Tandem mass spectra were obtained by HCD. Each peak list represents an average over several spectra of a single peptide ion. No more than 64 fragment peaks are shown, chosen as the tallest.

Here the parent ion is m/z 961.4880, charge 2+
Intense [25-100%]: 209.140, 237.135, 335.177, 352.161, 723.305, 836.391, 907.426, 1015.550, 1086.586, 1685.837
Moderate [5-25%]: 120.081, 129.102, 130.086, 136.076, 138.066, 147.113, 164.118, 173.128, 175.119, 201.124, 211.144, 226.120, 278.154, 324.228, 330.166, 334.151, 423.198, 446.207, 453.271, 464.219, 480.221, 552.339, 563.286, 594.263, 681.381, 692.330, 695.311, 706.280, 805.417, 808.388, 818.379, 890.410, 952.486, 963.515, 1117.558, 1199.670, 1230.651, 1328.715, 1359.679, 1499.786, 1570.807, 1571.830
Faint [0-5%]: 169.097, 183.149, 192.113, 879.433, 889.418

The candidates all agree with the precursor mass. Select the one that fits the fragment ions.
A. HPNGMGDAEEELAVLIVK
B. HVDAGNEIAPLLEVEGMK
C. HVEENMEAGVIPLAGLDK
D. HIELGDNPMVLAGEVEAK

Candidate B. Ion types: b and y; matched: 3 for A, 25 for B, 3 for C and 2 for D.

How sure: firm
Peak assignments:
129.102 → y1-H2O
130.086 → y1-NH3
147.113 → y1
169.097 → int(AP)
183.149 → int(PL-CO)
209.140 → a2
211.144 → int(PL)
237.135 → b2
278.154 → y2
324.228 → int(PLL)
334.151 → b3-H2O
335.177 → y3
352.161 → b3
423.198 → b4
446.207 → y4-H2O
453.271 → int(PLLE)
464.219 → y4
480.221 → b5
552.339 → int(PLLEV)
563.286 → y5
594.263 → b6
681.381 → int(PLLEVE)
692.330 → y6
695.311 → a7
706.280 → b7-NH3
723.305 → b7
805.417 → y7
808.388 → a8
818.379 → b8-H2O
836.391 → b8
879.433 → b17-H2O++
889.418 → b9-H2O
907.426 → b9
952.486 → prec-H2O++
1015.550 → y9
1086.586 → y10
1117.558 → b11
1199.670 → y11
1230.651 → b12
1328.715 → y12
1359.679 → b13
1499.786 → y14
1570.807 → y15
1571.830 → y15 isotope
1685.837 → y16